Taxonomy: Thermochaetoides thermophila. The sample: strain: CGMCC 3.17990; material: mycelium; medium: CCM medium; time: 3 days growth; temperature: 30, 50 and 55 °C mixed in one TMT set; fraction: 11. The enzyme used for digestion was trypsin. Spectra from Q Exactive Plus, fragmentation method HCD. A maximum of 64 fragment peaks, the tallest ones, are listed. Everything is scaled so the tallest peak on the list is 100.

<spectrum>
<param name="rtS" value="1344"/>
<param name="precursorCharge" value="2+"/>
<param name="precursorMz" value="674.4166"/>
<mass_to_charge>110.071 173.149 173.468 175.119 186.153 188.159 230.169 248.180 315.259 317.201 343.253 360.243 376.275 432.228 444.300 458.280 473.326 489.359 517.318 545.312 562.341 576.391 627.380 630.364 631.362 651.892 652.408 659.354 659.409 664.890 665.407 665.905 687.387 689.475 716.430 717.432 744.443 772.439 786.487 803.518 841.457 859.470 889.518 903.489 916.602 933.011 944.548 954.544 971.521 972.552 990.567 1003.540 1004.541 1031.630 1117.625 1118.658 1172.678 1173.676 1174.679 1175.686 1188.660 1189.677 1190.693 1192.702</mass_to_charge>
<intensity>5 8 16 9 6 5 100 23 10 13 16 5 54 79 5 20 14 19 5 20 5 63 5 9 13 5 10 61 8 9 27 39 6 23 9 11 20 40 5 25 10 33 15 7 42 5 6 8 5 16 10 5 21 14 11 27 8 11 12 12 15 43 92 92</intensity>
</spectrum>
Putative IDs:
- [+229.1629]-SDLNISLK[+229.1629], probability 0.99
Modified residues: a TMT 6/10/11-plex tag on the N-terminus and a TMT 6/10/11-plex tag on K8; Monoisotopic mass: 1346.8175 Da; Precursor error: +0.8 ppm; Bond coverage: 7 of 7; From protein: Nucleoporin NUP170 (NUP170, G0S7B6); Location: 1069-1076; Precursor neutral mass: 1346.819 Da; Order taken from the database: none
Annotation:
ion	m/z
intact tag	230.17
b(1)	317.20
y(1)	376.28
b(2)	432.23
y(2)	489.36
a(3)	517.32
b(3)	545.31
y(3)	576.39
a(4)	631.36
b(4)	659.35
prec-H2O^2	665.41
prec-NH3^2	665.91
y(4)	689.48
a(5)	744.44
b(5)	772.44
y(5)-NH3	786.49
y(5)	803.52
b(6)-H2O	841.46
b(6)	859.47
y(6)	916.60
b(7)-H2O	954.54
b(7)	972.55
y(7)	1031.63